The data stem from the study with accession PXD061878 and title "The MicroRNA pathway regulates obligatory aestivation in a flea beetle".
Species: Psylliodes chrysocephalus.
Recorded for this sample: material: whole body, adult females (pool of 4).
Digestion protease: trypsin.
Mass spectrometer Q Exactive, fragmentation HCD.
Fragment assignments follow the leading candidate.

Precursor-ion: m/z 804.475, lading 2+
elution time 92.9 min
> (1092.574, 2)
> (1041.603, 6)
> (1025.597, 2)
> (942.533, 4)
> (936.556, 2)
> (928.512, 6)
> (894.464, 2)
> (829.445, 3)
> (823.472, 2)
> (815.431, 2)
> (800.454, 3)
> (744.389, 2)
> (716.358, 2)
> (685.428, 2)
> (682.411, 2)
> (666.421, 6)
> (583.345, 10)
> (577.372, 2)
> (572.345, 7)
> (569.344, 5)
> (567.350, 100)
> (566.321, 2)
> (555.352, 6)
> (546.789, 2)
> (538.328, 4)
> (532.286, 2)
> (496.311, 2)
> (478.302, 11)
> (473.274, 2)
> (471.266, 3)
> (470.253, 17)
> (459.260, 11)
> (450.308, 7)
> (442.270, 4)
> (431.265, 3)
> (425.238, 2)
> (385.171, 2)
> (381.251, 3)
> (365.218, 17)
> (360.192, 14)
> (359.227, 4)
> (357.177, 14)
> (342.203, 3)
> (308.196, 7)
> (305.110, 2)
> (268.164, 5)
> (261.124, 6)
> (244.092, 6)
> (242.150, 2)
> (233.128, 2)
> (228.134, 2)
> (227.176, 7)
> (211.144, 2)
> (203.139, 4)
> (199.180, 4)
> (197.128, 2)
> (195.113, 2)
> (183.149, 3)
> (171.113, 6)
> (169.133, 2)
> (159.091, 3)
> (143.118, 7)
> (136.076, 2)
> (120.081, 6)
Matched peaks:
136.076 Y immonium
143.118 int. LG-CO
169.133 int. VP-CO
171.113 int. LG
183.149 int. IP-CO
195.113 int. PP
197.128 int. VP
199.180 a2
203.139 y2
211.144 int. IP
227.176 b2
233.128 int. PY-CO
242.150 y3-H2O
244.092 int. DQ
261.124 int. PY
268.164 int. PLG
308.196 int. PPL
342.203 b3
357.177 int. LDQ
360.192 int. PYV
365.218 int. PPLG
381.251 int. PLGL
459.260 int. PYVV
470.253 b4
473.274 int. IPYV
478.302 int. PPLGL
555.352 a5
566.321 b5-NH3
567.350 y6
583.345 b5
666.421 y7
942.533 b8
1025.597 y10
1041.603 b9
Candidates: {"ILDQIPYVVPPLGLA": "almost certain, 99%"}
Formula: C78H126N16O20 | Monoisotopic mass: 1606.9334 Da | Share of listed intensity explained: 77% | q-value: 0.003 | Organism: Psylliodes chrysocephalus